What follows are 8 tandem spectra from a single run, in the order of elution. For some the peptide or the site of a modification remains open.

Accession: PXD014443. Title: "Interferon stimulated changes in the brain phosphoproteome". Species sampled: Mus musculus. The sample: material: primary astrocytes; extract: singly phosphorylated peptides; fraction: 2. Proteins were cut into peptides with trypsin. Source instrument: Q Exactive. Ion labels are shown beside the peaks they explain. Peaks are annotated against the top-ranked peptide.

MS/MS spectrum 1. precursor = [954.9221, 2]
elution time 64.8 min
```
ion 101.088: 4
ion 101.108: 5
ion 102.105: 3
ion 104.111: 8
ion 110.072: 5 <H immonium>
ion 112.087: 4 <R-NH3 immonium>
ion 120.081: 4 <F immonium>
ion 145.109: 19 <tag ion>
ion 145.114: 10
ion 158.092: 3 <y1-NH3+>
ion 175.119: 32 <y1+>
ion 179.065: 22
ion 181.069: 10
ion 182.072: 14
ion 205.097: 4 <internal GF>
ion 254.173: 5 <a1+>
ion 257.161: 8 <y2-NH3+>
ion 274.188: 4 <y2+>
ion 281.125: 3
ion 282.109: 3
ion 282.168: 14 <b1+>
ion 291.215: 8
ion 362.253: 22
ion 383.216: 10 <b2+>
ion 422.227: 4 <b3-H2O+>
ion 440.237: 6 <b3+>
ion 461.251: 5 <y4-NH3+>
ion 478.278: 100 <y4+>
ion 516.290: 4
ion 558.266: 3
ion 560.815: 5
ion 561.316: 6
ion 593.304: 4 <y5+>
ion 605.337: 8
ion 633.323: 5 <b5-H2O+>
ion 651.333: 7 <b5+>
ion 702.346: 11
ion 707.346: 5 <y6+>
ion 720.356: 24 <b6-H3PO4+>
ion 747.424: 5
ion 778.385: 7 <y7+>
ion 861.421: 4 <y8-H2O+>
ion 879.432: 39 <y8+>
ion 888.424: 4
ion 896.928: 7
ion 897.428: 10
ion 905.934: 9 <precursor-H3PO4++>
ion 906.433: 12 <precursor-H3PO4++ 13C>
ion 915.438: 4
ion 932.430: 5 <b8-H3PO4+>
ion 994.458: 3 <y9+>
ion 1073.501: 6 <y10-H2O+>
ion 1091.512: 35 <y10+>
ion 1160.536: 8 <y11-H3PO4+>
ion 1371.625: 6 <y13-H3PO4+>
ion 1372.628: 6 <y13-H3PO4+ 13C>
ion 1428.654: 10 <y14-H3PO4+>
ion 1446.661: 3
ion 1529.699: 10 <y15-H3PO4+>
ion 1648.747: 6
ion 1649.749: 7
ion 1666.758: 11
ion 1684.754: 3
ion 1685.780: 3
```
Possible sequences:
1) (+144.10)-HTGPNS(+79.97)PDTANDGFVR	0.99

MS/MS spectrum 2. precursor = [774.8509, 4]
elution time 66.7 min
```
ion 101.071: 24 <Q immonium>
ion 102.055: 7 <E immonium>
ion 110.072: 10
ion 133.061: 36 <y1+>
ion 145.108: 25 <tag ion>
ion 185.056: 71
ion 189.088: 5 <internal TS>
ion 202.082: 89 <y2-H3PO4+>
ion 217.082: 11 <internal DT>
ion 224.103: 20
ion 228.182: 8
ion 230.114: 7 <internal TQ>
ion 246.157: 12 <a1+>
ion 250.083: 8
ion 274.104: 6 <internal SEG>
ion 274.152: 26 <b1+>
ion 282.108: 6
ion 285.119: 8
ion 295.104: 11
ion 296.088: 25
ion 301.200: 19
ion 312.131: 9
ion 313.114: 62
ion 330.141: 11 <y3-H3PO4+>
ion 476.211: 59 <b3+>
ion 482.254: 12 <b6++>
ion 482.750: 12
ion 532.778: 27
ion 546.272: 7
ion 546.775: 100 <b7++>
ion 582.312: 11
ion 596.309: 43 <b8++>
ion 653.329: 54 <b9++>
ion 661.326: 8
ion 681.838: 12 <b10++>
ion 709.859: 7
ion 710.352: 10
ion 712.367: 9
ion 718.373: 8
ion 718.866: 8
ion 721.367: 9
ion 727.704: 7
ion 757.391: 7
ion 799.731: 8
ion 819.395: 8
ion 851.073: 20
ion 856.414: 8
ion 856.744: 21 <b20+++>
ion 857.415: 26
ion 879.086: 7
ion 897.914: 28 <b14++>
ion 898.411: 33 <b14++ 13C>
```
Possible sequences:
1) (+144.10)-ESDTK(+144.10)NEVNGTSEDIK(+144.10)SEGDTQS(+79.97)N	0.85
2) (+144.10)-ESDTK(+144.10)NEVNGTSEDIK(+144.10)S(+79.97)EGDTQSN	0.05
3) (+144.10)-ESDTK(+144.10)NEVNGTSEDIK(+144.10)SEGDT(+79.97)QSN	0.05

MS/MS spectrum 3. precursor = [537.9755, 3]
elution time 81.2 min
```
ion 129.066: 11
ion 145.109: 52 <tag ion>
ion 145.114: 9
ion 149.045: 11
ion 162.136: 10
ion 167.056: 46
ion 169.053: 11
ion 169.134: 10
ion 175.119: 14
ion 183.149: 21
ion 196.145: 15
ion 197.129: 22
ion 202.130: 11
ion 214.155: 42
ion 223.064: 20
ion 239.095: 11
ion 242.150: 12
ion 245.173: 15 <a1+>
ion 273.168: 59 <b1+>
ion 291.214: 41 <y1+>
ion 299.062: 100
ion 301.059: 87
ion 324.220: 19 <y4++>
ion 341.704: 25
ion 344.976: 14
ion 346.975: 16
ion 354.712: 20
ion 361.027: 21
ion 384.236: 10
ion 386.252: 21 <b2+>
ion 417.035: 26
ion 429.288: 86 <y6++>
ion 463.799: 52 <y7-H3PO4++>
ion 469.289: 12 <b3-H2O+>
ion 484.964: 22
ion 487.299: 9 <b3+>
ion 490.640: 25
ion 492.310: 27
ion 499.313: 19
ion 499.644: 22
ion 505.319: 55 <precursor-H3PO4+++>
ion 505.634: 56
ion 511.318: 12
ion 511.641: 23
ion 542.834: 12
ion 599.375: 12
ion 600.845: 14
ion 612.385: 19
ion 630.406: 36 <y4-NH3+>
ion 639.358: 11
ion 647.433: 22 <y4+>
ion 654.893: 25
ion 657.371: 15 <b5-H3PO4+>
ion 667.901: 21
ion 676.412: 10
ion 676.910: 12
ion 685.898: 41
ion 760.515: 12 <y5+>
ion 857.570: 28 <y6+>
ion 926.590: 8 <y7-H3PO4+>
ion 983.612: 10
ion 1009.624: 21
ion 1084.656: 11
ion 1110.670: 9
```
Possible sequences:
1) (+144.10)-QITTS(+79.97)PITVRK(+144.10)	0.98

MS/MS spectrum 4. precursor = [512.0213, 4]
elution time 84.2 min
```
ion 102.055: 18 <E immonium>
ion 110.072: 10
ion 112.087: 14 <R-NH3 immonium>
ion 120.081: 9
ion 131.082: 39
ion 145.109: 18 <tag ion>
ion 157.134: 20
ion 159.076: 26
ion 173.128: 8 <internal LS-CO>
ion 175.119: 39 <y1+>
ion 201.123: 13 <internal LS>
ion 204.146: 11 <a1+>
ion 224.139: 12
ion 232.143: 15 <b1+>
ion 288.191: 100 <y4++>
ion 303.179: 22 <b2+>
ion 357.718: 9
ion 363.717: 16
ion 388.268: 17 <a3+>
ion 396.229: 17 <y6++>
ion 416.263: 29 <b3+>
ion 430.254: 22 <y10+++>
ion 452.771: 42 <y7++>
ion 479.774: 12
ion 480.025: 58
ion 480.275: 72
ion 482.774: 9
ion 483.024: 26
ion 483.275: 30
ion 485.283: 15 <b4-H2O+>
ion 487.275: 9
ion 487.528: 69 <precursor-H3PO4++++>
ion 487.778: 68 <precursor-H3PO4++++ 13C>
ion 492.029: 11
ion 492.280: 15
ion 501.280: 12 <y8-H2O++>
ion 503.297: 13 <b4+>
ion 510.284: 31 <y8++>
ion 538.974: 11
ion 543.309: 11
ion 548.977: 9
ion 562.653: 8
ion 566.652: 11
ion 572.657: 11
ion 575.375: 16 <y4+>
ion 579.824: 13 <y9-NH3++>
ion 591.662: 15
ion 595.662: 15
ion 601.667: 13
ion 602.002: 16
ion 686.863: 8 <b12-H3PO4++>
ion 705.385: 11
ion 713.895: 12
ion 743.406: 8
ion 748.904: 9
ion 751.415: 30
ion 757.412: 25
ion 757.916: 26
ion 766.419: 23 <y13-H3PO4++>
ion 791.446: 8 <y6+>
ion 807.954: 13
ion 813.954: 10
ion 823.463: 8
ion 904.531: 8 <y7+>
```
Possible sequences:
1) (+144.10)-SALSSS(+79.97)LRDLSEAGK(+144.10)R	0.50
2) (+144.10)-SALSS(+79.97)SLRDLSEAGK(+144.10)R	0.40
3) (+144.10)-SALS(+79.97)SSLRDLSEAGK(+144.10)R	0.05

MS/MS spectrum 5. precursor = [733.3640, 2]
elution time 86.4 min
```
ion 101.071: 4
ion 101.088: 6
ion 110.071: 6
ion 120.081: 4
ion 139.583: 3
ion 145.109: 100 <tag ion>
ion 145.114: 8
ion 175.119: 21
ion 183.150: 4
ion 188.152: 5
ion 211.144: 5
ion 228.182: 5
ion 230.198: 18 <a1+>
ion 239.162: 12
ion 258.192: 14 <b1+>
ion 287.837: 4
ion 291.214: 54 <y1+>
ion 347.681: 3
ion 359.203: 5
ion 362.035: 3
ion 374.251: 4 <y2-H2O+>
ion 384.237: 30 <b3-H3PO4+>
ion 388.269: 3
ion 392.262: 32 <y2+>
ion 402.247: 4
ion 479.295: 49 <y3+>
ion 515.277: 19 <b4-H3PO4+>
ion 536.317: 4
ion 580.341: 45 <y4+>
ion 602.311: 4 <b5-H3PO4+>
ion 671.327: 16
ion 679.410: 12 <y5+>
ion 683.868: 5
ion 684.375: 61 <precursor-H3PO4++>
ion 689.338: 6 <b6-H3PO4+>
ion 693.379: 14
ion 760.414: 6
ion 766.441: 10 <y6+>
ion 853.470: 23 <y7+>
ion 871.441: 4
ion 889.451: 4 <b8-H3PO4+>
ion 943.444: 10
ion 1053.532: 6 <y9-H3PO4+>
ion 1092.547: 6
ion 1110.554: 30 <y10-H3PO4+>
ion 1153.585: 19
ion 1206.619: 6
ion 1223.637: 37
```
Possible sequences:
1) (+144.10)-IGS(+79.97)MSSVTSTK(+144.10)	0.95

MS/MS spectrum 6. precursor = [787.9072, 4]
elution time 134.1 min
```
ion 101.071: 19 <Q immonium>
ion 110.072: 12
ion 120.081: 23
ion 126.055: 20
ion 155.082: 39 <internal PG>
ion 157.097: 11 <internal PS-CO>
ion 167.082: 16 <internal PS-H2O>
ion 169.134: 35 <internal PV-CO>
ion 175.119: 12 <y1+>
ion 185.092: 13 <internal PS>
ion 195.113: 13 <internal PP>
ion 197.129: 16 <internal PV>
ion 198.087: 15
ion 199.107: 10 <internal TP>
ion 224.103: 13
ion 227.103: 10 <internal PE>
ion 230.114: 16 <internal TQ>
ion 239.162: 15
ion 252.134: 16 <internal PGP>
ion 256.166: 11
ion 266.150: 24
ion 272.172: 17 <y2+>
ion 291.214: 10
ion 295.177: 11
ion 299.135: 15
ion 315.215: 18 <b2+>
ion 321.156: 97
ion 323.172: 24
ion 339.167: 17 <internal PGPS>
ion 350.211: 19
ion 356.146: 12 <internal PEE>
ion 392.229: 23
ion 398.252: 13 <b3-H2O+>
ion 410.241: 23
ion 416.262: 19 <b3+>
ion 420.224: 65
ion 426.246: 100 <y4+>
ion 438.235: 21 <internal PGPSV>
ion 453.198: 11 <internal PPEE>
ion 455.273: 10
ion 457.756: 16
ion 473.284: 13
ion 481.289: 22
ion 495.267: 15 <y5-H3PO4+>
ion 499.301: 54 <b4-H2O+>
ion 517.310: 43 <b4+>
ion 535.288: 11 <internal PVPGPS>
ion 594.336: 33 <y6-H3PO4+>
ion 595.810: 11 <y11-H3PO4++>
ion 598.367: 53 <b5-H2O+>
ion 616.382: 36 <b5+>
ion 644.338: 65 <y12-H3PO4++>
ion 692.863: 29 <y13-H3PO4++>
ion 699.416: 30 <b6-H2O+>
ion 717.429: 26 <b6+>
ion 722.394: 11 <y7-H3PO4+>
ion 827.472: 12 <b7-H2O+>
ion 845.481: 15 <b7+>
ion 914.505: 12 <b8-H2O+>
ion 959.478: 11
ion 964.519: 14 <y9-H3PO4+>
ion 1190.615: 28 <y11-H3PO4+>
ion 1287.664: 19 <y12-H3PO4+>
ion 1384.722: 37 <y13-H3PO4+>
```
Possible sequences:
1) (+144.10)-AVTTVTQSTPVPGPSVPPPEELQVS(+79.97)PGPR	0.99

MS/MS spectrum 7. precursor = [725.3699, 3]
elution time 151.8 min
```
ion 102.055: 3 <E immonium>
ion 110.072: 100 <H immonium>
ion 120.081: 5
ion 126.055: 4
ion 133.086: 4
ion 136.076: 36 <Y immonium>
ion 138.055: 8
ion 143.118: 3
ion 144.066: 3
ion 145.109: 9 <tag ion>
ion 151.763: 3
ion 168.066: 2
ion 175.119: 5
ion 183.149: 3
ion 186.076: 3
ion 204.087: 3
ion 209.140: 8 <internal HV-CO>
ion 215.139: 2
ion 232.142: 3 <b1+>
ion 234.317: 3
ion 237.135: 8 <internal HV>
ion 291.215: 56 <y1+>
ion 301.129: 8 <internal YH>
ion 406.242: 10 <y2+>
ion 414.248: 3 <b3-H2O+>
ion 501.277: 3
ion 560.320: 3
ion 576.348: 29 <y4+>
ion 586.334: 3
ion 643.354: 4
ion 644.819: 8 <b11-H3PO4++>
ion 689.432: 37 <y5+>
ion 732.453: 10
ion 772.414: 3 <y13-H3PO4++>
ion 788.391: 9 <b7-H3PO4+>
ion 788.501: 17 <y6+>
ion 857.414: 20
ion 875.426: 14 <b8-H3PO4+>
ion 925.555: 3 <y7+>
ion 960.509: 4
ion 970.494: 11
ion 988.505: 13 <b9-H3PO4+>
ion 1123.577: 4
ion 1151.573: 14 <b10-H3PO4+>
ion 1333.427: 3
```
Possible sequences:
1) (+144.10)-SLSTS(+79.97)GESLYHVLGLDK(+144.10)	0.65
2) (+144.10)-SLS(+79.97)TSGESLYHVLGLDK(+144.10)	0.20
3) (+144.10)-SLSTSGES(+79.97)LYHVLGLDK(+144.10)	0.10

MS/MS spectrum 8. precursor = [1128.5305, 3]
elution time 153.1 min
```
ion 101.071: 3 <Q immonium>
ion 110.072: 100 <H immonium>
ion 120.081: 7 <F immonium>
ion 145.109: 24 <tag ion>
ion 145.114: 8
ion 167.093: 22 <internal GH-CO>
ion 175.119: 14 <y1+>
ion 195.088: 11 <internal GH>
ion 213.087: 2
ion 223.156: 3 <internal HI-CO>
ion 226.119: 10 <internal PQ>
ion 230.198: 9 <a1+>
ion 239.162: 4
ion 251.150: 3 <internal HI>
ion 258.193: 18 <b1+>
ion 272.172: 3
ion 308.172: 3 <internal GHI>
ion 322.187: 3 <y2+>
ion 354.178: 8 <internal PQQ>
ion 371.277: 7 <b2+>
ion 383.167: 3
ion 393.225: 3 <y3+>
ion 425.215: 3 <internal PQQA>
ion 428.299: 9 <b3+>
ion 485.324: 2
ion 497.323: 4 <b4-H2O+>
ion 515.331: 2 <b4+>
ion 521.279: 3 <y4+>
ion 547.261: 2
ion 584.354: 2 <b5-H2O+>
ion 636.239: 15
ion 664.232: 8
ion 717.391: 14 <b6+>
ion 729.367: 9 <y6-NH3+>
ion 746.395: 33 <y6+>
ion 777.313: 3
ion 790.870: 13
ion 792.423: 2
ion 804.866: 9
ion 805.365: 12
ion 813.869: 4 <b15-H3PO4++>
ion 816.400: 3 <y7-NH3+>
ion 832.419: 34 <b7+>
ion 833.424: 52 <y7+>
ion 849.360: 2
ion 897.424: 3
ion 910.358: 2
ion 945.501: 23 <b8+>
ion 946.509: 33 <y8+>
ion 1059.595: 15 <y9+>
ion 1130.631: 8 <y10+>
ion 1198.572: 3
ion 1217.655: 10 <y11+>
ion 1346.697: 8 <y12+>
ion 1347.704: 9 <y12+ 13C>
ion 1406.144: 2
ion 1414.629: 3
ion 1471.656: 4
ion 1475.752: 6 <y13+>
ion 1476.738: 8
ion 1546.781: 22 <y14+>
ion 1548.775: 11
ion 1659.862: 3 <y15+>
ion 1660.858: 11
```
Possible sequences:
1) (+144.10)-LLGSSDDLSS(+79.97)DSEGHIAEESALLSPQQAFR	0.40
2) (+144.10)-LLGSSDDLSSDS(+79.97)EGHIAEESALLSPQQAFR	0.35
3) (+144.10)-LLGSSDDLS(+79.97)SDSEGHIAEESALLSPQQAFR	0.25